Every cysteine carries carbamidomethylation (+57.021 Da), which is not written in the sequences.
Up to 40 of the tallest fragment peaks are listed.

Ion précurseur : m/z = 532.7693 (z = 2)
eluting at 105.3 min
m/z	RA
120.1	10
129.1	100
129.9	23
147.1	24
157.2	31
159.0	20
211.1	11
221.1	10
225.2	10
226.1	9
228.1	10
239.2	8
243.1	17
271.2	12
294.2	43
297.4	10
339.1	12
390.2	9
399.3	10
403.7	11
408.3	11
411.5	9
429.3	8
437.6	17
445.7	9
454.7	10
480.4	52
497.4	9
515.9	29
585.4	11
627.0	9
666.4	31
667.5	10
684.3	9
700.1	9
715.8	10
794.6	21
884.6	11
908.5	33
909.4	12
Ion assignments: 147.1 = y(1); 294.2 = y(2); 480.4 = y(3); 666.4 = y(4); 794.6 = y(5); 908.5 = y(6); 157.2 = b(1); 271.2 = b(2); 399.3 = b(3); 585.4 = b(4); 129.1 = a(1); 120.1 = Imm-F; 667.5 = y(4) 13C; 909.4 = y(6) 13C
Proposed peptides:
1. (+43.01)-LNQWWFK 0.90
Mods: carbamylation on the N-terminus; Molecular formula: C53H69N13O11; Monoisotopic mass: 1063.5240 Da; Mass error: +0.1 ppm; Bonds covered: 6 of 6; Observed mass: 1063.524 Da

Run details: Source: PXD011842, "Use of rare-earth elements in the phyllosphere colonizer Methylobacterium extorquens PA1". The sample derives from Methylorubrum extorquens PA1. Experimental condition: strain: PA1; material: bacterial cells. The proteins underwent trypsin digestion. Fragmentation: HCD; instrument: Orbitrap Fusion. The fragment scans are low resolution (about ±0.5 m/z).